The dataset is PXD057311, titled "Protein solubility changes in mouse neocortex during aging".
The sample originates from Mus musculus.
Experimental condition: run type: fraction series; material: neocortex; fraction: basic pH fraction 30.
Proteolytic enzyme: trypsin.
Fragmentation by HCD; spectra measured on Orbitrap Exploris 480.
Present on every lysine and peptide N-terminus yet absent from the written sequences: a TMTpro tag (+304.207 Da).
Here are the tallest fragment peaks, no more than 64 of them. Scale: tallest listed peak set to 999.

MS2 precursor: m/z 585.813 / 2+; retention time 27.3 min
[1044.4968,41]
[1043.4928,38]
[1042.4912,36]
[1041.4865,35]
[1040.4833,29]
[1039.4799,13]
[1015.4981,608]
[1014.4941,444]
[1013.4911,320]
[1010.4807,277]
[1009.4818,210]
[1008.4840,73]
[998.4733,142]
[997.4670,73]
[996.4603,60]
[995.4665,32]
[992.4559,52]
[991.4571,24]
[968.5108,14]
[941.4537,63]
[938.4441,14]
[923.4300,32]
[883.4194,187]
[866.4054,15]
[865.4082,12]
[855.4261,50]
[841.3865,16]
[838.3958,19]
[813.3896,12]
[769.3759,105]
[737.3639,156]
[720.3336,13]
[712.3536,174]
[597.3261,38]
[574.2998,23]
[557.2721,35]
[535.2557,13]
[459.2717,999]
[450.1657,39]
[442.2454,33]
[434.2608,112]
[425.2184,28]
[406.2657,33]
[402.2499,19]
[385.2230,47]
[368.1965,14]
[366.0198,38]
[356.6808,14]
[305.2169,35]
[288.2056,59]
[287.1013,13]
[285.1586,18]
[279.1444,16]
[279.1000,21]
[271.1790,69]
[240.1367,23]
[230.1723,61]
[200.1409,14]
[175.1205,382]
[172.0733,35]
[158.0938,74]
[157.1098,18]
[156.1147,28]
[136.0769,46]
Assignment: EYDGNIR, 99%
Modified residues: only the fixed ones
Chemical formula: C44[13C]7H80N12[15N]2O17
Explained intensity: 49%
Backbone bonds with an ion: 6 of 6
Protein match: Dual E2 ubiquitin-conjugating enzyme/E3 ubiquitin-protein ligase BIRC6 (Birc6, O88738)
Residues: 4751-4757
Organism: Mus musculus
Peak assignments:
  175.1205 y1
  288.2056 y2
  402.2499 y3
  459.2717 y4
  574.2998 y5
  737.3639 y6
  434.2608 b1
  597.3261 b2
  712.3536 b3
  769.3759 b4
  883.4194 b5
  157.1098 y1-18
  158.0938 y1-17
  271.1790 y2-17
  385.2230 y3-17
  442.2454 y4-17
  557.2721 y5-17
  720.3336 y6-17
  865.4082 b5-18
  406.2657 a1
  855.4261 a5
  172.0733 int. GN
  279.1000 int. YD
  285.1586 int. GNI
  287.1013 int. DGN
  450.1657 int. YDGN
  136.0769 Y immonium
  305.2169 tag ion